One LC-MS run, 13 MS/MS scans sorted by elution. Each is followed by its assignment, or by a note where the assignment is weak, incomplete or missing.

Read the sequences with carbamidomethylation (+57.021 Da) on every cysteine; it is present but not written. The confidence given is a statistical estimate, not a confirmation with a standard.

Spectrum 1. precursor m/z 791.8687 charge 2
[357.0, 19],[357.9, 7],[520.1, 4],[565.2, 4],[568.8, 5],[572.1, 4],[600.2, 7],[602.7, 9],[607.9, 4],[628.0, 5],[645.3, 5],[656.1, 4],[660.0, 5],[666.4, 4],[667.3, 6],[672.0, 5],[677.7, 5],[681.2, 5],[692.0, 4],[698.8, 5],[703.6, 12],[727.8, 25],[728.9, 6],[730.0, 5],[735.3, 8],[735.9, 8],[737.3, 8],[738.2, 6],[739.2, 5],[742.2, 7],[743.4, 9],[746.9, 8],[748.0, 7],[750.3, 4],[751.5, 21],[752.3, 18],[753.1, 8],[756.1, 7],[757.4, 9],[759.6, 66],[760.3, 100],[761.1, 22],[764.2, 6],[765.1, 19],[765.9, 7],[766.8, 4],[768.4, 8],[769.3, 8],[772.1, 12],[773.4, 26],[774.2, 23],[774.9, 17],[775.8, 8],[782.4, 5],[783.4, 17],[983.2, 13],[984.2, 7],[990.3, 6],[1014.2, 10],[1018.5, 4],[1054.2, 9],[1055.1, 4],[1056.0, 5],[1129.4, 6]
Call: LPSACAGDM[Oxidation]VM[Oxidation]ATVK [highly likely]
Ions assigned:
m/z 565.2: y5
m/z 983.2: y9
m/z 1054.2: y10
m/z 600.2: b6
m/z 772.1: b8
m/z 572.1: a6
m/z 984.2: y9 isotope
m/z 1055.1: y10 isotope

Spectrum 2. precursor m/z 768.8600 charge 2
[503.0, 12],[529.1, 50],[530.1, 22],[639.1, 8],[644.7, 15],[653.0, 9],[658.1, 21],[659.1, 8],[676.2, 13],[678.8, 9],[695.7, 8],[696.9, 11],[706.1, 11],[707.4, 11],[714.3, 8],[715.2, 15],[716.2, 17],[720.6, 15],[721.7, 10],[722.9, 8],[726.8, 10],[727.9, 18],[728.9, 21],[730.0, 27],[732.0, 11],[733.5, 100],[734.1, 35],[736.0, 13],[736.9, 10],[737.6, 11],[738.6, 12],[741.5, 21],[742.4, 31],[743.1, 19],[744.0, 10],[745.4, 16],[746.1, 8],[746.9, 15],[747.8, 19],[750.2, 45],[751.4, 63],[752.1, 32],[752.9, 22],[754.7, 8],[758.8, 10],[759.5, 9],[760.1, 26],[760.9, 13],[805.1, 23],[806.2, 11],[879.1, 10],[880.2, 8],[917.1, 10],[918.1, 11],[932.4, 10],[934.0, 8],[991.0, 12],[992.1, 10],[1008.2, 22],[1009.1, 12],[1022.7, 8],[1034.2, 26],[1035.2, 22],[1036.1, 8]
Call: ANM[Oxidation]AVTQFEPADAR [highly likely]
Ions assigned:
m/z 529.1: y5
m/z 658.1: y6
m/z 805.1: y7
m/z 1034.2: y9
m/z 733.5: y13²⁺
m/z 503.0: b5
m/z 879.1: b8
m/z 1008.2: b9
m/z 530.1: y5 isotope
m/z 659.1: y6 isotope
m/z 806.2: y7 isotope
m/z 1009.1: b9 isotope

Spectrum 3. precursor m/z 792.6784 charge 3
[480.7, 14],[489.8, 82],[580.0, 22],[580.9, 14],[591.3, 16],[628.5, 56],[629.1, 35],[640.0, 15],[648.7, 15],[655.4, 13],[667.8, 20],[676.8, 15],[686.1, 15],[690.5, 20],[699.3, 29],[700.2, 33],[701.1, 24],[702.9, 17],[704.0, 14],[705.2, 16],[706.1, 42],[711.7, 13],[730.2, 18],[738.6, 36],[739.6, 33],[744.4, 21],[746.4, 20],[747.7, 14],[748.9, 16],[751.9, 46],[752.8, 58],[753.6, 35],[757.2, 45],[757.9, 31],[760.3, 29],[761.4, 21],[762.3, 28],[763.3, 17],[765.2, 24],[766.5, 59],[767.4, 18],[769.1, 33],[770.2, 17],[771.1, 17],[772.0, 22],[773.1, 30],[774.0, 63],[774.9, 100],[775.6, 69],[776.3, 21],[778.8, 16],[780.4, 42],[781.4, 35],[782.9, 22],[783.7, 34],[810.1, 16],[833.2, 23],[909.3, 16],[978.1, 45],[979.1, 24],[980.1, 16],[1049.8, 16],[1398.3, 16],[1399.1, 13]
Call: M[Oxidation]LSDGAIEYEDGTPATESQM[Oxidation]AK [highly likely]
Ions assigned:
m/z 489.8: y9²⁺
m/z 591.3: b6
m/z 833.2: b8
m/z 700.2: b13²⁺
m/z 783.7: b15²⁺
m/z 774.9: b15-H2O²⁺

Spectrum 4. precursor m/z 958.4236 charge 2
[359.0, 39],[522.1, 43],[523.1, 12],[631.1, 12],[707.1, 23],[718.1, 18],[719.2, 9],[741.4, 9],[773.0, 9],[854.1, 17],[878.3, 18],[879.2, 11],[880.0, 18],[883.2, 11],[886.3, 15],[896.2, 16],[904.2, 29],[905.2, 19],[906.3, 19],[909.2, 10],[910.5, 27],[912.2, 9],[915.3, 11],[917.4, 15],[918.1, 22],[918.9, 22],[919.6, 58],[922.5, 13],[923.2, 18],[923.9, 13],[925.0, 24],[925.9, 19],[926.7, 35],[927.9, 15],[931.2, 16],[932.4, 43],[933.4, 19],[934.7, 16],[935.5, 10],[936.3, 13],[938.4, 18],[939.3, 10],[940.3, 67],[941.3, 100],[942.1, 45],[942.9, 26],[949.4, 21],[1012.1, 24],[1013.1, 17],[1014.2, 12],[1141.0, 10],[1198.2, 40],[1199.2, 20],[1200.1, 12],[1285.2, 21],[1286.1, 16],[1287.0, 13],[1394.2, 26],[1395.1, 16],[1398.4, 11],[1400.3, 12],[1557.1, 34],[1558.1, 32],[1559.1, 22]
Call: ADALM[Oxidation]LSGESAM[Oxidation]GQYPDK [almost certain]
Ions assigned:
m/z 359.0: y3
m/z 522.1: y4
m/z 707.1: y6
m/z 854.1: y7
m/z 925.0: y8
m/z 1012.1: y9
m/z 1141.0: y10
m/z 1198.2: y11
m/z 1285.2: y12
m/z 1398.4: y13
m/z 773.0: y14²⁺
m/z 631.1: b6
m/z 718.1: b7
m/z 904.2: b9
m/z 1394.2: b14
m/z 949.4: prec-H2O²⁺
m/z 523.1: y4 isotope
m/z 719.2: b7 isotope
m/z 905.2: b9 isotope
m/z 1013.1: y9 isotope
m/z 1199.2: y11 isotope
m/z 1286.1: y12 isotope
m/z 1395.1: b14 isotope

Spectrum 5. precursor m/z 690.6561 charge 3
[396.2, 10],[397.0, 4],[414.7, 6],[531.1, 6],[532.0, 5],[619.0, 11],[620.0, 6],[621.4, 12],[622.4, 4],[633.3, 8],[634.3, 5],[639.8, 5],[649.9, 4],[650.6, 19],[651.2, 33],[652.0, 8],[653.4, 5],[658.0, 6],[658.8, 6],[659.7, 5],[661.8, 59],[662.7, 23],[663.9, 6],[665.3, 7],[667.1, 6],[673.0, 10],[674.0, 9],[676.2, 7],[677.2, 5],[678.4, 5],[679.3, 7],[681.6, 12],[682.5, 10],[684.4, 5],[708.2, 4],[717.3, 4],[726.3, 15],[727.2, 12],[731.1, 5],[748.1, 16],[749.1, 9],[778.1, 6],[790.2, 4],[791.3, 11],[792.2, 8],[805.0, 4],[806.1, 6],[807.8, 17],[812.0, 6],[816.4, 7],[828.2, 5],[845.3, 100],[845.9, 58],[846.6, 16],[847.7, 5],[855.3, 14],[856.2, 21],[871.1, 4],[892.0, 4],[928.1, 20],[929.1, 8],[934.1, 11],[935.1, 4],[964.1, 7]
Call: VENLYEGPM[Oxidation]DDPYATAIR [highly likely]
Ions assigned:
m/z 531.1: y5
m/z 791.3: y7
m/z 396.2: y7²⁺
m/z 661.8: y12²⁺
m/z 726.3: y13²⁺
m/z 807.8: y14²⁺
m/z 619.0: b5
m/z 748.1: b6
m/z 805.0: b7
m/z 856.2: b15²⁺
m/z 676.2: y6-H2O
m/z 855.3: y15-H2O²⁺
m/z 749.1: b6 isotope

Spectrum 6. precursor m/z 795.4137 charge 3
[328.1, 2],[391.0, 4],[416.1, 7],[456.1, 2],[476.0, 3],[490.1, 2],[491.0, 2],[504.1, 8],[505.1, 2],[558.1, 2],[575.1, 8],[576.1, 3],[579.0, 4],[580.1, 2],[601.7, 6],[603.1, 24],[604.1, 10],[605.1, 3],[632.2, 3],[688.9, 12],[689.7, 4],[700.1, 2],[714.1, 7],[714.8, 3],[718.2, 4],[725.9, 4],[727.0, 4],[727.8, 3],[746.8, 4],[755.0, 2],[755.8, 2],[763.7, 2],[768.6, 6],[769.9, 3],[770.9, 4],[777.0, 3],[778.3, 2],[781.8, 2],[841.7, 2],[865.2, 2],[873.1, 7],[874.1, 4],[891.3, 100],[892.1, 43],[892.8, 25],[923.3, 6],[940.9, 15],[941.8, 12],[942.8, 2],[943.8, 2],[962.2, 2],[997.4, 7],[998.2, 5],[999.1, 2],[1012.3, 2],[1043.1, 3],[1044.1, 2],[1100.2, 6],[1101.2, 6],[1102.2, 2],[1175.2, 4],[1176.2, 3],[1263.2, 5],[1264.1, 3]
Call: FGWIVPAYTM[Oxidation]PPNAEHVAVLR [highly likely]
Ions assigned:
m/z 601.7: y11²⁺
m/z 725.9: y13²⁺
m/z 891.3: y16²⁺
m/z 940.9: y17²⁺
m/z 997.4: y18²⁺
m/z 391.0: b3
m/z 504.1: b4
m/z 603.1: b5
m/z 700.1: b6
m/z 688.9: b12²⁺
m/z 575.1: a5
m/z 505.1: b4 isotope
m/z 604.1: b5 isotope

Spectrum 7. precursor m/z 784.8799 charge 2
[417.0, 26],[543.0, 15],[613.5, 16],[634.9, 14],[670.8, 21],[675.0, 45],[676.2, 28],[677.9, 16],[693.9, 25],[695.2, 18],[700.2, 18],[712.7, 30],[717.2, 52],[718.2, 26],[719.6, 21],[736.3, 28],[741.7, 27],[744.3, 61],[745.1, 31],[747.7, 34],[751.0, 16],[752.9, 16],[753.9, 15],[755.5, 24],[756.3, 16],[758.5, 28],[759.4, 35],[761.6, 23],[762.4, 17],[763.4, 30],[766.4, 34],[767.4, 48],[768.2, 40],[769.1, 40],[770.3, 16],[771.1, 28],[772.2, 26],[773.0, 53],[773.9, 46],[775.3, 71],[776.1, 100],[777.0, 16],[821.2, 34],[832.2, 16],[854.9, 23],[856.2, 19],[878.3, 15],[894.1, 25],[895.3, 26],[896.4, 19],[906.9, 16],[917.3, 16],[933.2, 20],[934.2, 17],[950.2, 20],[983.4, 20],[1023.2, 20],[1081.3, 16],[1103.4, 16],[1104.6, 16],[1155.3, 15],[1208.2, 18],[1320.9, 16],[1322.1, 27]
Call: [Gln->pyro-Glu]-QFSAEEISSM[Oxidation]VLTK [highly likely]
Ions assigned:
m/z 417.0: b4
m/z 675.0: b6
m/z 776.1: prec-H2O²⁺

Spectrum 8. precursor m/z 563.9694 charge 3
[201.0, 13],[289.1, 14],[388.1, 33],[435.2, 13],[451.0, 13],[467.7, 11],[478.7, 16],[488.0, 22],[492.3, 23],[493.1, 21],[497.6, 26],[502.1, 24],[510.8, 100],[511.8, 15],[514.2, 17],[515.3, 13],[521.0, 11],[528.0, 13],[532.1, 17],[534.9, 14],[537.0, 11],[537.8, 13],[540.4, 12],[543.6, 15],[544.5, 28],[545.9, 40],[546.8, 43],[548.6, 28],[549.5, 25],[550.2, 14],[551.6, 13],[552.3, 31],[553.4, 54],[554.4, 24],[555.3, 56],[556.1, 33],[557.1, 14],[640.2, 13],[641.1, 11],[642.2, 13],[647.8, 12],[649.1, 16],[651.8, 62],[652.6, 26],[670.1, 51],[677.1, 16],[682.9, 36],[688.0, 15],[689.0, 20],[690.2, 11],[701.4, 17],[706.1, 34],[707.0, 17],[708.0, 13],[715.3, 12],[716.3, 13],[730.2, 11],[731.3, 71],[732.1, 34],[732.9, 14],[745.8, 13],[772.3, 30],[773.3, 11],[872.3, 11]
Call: LNSELLSNLGNFVNR [almost certain]
Ions assigned:
m/z 289.1: y2
m/z 388.1: y3
m/z 534.9: y4
m/z 649.1: y5
m/z 706.1: y6
m/z 510.8: y9²⁺
m/z 732.1: y13²⁺
m/z 670.1: b6
m/z 521.0: b10²⁺
m/z 651.8: b12²⁺
m/z 701.4: b13²⁺
m/z 707.0: y6 isotope

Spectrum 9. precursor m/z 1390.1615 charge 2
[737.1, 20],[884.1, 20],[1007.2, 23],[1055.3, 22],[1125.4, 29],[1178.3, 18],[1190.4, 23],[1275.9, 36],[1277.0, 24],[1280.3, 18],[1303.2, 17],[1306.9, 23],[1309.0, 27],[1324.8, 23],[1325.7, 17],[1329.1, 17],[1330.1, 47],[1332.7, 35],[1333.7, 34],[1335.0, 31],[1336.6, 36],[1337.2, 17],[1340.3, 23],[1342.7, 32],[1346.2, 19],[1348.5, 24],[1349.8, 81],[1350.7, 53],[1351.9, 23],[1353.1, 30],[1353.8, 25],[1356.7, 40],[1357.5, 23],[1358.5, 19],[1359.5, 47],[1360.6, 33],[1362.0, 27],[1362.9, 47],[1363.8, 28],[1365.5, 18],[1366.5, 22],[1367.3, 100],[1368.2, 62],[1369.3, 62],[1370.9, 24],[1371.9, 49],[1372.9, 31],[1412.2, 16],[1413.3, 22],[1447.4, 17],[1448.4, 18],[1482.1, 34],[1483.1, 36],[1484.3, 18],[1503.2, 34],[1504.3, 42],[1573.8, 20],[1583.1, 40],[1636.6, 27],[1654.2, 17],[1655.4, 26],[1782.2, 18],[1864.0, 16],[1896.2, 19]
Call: ELDGIQVELQATDPSEM[Oxidation]GLDVFNSR [highly likely]
Ions assigned:
m/z 737.1: y6
m/z 1367.3: y12
m/z 884.1: b8
m/z 1125.4: b10
m/z 1636.6: y15-H2O
m/z 1178.3: b11-H2O
m/z 1368.2: y12 isotope

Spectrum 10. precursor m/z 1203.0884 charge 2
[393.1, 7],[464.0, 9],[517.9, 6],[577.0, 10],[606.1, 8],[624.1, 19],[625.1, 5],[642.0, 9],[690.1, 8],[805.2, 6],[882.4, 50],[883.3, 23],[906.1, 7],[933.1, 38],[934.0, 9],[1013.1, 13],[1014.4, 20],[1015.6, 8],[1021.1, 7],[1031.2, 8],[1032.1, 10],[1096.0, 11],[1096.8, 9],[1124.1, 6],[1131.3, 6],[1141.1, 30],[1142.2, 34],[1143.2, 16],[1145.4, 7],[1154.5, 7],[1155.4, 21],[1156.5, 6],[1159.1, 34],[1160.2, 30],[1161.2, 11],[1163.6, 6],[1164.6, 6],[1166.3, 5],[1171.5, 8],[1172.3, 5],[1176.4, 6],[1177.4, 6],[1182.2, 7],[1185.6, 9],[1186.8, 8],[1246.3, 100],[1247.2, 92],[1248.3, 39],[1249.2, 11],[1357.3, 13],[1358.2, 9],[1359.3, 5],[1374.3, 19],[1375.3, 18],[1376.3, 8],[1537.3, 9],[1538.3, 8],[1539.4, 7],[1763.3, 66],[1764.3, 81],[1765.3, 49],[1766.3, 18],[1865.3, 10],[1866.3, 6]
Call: LTYYTPEYQPQDTDILAAFR [almost certain]
Ions assigned:
m/z 393.1: y3
m/z 464.0: y4
m/z 577.0: y5
m/z 690.1: y6
m/z 805.2: y7
m/z 906.1: y8
m/z 1021.1: y9
m/z 1246.3: y11
m/z 1374.3: y12
m/z 1537.3: y13
m/z 882.4: y15²⁺
m/z 933.1: y16²⁺
m/z 1014.4: y17²⁺
m/z 1096.0: y18²⁺
m/z 642.0: b5
m/z 1031.2: b8
m/z 1159.1: b9
m/z 1357.3: y12-NH3
m/z 624.1: b5-H2O
m/z 1013.1: b8-H2O
m/z 1141.1: b9-H2O
m/z 1142.2: b9-NH3
m/z 625.1: b5-H2O isotope
m/z 1143.2: b9-NH3 isotope
m/z 1160.2: b9 isotope
m/z 1247.2: y11 isotope
m/z 1358.2: y12-NH3 isotope
m/z 1375.3: y12 isotope
m/z 1538.3: y13 isotope

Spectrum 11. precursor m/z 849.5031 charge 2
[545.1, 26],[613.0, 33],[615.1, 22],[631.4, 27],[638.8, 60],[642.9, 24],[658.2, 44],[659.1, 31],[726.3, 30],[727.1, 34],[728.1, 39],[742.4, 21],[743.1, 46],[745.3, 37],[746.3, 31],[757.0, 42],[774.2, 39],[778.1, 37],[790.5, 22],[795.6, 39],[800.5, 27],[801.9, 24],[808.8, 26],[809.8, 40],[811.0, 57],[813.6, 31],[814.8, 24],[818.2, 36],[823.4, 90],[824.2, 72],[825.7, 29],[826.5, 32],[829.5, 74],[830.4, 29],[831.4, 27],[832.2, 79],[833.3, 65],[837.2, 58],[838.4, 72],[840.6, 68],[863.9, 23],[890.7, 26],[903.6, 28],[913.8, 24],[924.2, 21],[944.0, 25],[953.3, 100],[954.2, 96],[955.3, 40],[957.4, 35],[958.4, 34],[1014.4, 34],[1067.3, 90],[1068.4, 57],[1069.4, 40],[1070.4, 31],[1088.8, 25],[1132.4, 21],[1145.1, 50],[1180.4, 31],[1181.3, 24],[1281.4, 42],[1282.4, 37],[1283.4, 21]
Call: VFGLTINPVVLQEIR [almost certain]
Ions assigned:
m/z 545.1: y4
m/z 658.2: y5
m/z 757.0: y6
m/z 953.3: y8
m/z 1067.3: y9
m/z 1180.4: y10
m/z 1281.4: y11
m/z 726.3: y13²⁺
m/z 631.4: b6
m/z 745.3: b7
m/z 924.2: b9-NH3
m/z 840.6: prec-H2O²⁺
m/z 1068.4: y9 isotope
m/z 1181.3: y10 isotope
m/z 1282.4: y11 isotope

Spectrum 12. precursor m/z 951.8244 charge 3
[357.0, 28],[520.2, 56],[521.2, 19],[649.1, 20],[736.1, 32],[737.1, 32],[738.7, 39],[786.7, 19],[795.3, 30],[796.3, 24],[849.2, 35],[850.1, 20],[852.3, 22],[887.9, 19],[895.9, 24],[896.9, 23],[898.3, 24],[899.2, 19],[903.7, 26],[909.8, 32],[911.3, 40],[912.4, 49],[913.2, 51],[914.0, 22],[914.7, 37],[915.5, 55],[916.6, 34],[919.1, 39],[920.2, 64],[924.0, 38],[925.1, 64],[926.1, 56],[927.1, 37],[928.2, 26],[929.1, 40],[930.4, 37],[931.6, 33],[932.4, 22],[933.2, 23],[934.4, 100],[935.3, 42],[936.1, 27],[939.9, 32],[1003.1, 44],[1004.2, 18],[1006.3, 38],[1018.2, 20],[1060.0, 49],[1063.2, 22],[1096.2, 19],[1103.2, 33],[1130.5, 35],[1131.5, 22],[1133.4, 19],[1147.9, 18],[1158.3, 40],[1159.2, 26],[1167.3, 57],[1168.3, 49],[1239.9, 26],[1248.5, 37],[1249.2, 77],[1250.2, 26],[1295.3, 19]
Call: DKLIDQSGEPFFVLNSDVISEYPLK [highly likely]
Ions assigned:
m/z 520.2: y4
m/z 934.4: y16²⁺
m/z 795.3: b14²⁺
m/z 852.3: b15²⁺
m/z 895.9: b16²⁺
m/z 1003.1: b18²⁺
m/z 1060.0: b19²⁺
m/z 1103.2: b20²⁺
m/z 786.7: b14-H2O²⁺
m/z 738.7: y13²⁺ or b13²⁺
m/z 1249.2: y22²⁺ or b22²⁺
m/z 521.2: y4 isotope

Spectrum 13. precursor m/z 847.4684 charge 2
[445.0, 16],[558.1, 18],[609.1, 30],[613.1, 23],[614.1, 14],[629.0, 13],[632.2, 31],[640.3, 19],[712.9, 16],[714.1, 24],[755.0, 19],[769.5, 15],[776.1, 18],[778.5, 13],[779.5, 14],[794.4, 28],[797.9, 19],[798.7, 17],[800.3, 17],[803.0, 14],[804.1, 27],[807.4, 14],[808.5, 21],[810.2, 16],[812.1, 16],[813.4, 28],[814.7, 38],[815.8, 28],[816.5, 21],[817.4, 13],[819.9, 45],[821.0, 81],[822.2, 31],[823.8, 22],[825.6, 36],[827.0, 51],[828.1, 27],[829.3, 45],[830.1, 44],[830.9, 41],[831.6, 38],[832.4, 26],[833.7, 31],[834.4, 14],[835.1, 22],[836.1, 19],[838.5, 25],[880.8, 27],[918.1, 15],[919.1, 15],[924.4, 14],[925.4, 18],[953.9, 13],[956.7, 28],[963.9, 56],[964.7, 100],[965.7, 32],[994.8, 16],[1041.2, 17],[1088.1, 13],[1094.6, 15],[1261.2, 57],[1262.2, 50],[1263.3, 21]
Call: AGADIILTYFALQAAR [more likely than not]
Ions assigned:
m/z 812.1: y15²⁺
m/z 838.5: prec-H2O²⁺

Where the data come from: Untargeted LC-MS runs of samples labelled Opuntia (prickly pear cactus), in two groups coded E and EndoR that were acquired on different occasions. The protease used was trypsin. Fragmented using CID. Fragment tolerance: 0.5 m/z.